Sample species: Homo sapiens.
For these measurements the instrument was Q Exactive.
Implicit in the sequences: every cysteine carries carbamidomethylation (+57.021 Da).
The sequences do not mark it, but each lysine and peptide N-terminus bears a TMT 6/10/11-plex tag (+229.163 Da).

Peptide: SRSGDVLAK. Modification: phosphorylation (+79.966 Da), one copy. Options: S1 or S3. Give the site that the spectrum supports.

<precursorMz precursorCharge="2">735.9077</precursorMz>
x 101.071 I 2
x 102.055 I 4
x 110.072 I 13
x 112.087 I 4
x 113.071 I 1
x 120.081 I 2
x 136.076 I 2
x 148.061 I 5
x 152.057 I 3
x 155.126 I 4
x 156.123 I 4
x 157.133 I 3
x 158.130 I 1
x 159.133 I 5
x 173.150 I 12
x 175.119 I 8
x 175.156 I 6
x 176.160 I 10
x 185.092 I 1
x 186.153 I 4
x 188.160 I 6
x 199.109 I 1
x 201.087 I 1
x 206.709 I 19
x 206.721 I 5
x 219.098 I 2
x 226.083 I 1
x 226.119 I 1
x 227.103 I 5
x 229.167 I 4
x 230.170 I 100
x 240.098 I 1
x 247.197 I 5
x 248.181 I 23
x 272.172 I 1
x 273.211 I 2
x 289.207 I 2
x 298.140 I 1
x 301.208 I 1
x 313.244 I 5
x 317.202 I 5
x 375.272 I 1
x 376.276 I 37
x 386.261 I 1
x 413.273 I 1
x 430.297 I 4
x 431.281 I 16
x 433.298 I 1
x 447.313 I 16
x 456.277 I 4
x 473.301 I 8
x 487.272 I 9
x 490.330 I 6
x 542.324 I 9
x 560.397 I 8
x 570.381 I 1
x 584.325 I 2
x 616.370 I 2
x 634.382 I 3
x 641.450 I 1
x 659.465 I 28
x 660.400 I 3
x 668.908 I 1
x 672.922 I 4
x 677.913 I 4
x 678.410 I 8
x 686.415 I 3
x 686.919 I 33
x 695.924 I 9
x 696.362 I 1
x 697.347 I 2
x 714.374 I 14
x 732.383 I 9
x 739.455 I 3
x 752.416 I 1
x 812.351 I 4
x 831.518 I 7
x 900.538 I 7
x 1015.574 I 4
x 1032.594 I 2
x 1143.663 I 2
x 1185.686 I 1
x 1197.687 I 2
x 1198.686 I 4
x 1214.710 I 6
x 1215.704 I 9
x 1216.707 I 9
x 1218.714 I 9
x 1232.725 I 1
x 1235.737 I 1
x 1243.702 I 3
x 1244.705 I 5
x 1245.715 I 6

Position of the modification: S3. Written out: SRS[+79.9663]GDVLAK. b1 at 317.202 and b2 at 473.301: consistent with S3, not with S1.

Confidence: almost certain
Annotated peaks: [(230.170, "cleaved tag"), (376.276, "y1"), (686.919, "p-98^2"), (659.465, "y4"), (447.313, "y2"), (714.374, "b5-98"), (542.324, "b3-98"), (560.397, "y3"), (473.301, "b2"), (831.518, "y6"), (900.538, "y7-98"), (317.202, "b1"), (112.087, "R-17 immonium"), (812.351, "b5"), (456.277, "b2-17"), (289.207, "a1"), (641.450, "y4-18")]